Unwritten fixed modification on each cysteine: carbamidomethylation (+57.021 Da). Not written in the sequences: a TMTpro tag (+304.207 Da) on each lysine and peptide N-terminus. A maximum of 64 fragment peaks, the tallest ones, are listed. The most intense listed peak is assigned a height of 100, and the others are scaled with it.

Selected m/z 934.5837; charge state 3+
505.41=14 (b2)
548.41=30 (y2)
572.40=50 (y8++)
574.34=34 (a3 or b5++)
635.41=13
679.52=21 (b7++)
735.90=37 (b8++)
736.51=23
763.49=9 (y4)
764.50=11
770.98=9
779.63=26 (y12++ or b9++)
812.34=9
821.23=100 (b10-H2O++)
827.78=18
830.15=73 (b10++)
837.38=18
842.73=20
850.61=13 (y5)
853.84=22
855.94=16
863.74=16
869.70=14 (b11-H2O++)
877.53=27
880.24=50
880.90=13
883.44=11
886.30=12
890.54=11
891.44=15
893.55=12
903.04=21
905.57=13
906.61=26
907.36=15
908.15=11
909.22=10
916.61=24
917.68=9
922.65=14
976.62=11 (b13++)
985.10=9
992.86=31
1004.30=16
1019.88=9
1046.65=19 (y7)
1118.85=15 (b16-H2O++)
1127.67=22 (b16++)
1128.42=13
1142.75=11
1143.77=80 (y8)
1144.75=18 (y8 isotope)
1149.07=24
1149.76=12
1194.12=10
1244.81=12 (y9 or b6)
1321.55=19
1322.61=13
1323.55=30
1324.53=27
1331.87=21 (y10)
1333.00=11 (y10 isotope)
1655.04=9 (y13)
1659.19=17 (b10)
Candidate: TVPIKPLISTPPVSSQPK
Conf.: 0.99
Could also be: n/a
PTMs: only the fixed ones | Chemical formula: C111[13C]21H224N24[15N]6O34 | Calculated mass: 2800.7248 Da | Explained intensity: 49% | Backbone bonds with an ion: 9 of 17 | Source protein: WW domain-containing adapter protein with coiled-coil (WAC, Q9BTA9) | Position in protein: 462-479 | Taxon: Homo sapiens | Neutral mass: 2800.729 Da | Cleavage: one end was not made by the enzyme | Residues the ladder does not order: T1-V2, P3-K5, P6-L7, S9-T10, P12-V13, S15-Q16, P17-K18

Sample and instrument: The origin of the sample is Homo sapiens. Protein cleavage by trypsin. Setup: Orbitrap Eclipse, CID. Fragment m/z values are accurate only to about 0.5.